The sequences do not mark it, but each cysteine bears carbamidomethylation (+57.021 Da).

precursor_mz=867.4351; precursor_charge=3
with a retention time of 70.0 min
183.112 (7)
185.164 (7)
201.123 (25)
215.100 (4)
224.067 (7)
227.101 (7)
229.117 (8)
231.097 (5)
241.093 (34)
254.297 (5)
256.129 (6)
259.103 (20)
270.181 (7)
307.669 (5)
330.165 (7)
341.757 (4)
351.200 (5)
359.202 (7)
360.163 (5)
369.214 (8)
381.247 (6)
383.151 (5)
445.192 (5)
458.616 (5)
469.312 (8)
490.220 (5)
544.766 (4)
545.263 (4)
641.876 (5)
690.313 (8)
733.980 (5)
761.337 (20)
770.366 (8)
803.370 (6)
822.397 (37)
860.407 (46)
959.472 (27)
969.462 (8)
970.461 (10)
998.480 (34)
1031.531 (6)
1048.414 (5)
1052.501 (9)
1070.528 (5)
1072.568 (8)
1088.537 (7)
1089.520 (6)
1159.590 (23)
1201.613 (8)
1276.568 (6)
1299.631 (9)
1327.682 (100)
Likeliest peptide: (+42.01)-EAQVELRGNSFPASLVVAAEEGER
P(correct): 0.90
Chemical formula: C111H178N32O40; Monoisotopic mass: 2599.2878 Da; Mass error: -1.7 ppm; Precursor neutral mass: 2599.283 Da
Peak labels: 215.10 (a2), 241.09 (GNS-H2O internal), 256.13 (PAS internal), 259.10 (GNS internal), 270.18 (VVA internal), 369.21 (PASL internal), 490.22 (y4), 690.31 (y6), 761.34 (y7), 860.41 (y8), 959.47 (y9), 1072.57 (y10), 1159.59 (y11), 1327.68 (y13)

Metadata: The biological source of the sample is Homo sapiens. Sample details: clinical group: rheumatoid arthritis; material: CD19+ B cells; treatment: tocilizumab; time: 4 months; method: LC-MS/MS Q Exactive. Peptide fragmentation: HCD.